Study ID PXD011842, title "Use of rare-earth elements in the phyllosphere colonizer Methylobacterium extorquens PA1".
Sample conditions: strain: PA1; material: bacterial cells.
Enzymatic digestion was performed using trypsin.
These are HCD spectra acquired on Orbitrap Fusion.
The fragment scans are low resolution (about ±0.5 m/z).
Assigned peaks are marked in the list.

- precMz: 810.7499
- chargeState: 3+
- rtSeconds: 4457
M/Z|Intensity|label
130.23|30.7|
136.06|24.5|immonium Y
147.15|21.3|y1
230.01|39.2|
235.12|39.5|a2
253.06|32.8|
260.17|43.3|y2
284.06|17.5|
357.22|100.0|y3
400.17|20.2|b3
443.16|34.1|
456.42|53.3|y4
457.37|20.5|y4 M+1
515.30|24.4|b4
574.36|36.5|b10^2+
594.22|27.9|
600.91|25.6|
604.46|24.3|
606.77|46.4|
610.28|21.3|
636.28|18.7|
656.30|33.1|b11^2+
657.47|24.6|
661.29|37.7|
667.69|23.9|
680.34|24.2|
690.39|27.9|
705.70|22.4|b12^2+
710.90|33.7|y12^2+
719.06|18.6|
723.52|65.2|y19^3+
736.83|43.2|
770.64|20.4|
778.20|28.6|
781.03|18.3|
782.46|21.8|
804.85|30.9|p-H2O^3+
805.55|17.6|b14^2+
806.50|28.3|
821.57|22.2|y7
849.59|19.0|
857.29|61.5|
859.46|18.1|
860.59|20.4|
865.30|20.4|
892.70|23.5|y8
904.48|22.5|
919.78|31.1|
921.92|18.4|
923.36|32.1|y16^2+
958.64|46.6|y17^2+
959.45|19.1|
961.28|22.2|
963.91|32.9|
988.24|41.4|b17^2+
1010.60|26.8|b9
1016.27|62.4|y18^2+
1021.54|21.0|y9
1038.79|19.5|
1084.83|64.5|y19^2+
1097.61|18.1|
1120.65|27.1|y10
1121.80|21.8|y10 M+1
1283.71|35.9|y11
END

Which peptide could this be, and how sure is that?
VYHDAPTILHYVEASYDVPLK
Estimated confidence: confident

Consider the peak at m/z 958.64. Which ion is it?
Ion: y17^2+. m/z: 958.64. Corresponds to the last 17 residues (APTILHYVEASYDVPLK), charge 2+.

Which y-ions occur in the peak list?
y1, y2, y3, y4, y7, y8, y9, y10, y11, y12, y16, y17, y18 and y19.

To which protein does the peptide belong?
Methionine aminopeptidase (map, A0A1S1P462), residues 189 to 209.